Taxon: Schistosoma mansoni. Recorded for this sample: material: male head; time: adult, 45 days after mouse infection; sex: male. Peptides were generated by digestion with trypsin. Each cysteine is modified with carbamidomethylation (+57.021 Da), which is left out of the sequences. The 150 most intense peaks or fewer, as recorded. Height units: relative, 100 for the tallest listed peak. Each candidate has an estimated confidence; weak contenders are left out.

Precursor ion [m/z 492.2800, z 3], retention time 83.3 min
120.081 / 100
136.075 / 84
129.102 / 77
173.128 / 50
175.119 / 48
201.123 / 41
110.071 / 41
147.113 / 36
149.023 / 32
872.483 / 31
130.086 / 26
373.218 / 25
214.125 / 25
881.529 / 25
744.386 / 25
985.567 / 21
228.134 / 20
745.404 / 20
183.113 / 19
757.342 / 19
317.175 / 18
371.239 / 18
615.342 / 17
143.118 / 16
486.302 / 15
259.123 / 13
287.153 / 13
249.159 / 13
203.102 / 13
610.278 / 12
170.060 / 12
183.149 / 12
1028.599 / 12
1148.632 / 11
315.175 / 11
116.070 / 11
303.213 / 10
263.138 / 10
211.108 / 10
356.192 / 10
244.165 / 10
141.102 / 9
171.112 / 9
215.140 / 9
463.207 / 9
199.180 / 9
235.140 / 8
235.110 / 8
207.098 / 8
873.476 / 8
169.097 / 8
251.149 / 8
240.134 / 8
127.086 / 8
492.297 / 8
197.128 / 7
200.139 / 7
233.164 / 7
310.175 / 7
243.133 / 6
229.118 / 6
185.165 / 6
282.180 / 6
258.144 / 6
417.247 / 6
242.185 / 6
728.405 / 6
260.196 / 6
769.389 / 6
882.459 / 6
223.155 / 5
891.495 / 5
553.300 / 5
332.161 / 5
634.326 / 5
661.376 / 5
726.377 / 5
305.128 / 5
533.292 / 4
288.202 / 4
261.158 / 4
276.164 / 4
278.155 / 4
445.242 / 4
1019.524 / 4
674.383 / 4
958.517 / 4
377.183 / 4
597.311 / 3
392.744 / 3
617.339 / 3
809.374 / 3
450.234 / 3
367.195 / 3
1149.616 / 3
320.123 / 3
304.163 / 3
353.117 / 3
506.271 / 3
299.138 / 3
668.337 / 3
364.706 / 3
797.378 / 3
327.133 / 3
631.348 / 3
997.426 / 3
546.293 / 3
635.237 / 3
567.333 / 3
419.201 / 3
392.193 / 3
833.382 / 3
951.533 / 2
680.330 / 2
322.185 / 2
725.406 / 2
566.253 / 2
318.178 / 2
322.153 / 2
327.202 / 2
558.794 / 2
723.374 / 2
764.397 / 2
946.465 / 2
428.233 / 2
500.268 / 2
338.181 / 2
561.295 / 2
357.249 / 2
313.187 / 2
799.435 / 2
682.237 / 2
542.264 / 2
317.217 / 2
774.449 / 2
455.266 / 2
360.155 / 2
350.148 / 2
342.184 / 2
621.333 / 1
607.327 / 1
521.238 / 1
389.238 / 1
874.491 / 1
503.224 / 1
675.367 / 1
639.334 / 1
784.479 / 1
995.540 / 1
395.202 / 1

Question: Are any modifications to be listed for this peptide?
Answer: No, nothing to report.

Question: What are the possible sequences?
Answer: LNVYLKEELPTR
Match probability: 99%
Competing matches: none in contention

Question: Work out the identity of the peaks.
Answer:
ion	m/z
y1	175.119
y2	276.164
y3	373.218
y4	486.302
y5	615.342
y6	744.386
y7	872.483
y8	985.567
y9	1148.632
b2	228.134
b3	327.202
y3-NH3	356.192
y4-NH3^2	235.140
y6-H2O	726.377
y7-NH3^2	428.233
b2-NH3	211.108
b3-NH3	310.175
a2	200.139
internal NVY	377.183
internal LKEE	500.268
imm Y	136.075

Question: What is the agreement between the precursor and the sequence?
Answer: The m/z should be 492.2803 in theory, so the error is -0.6 ppm.

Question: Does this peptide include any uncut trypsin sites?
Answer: The count is 1, after K6.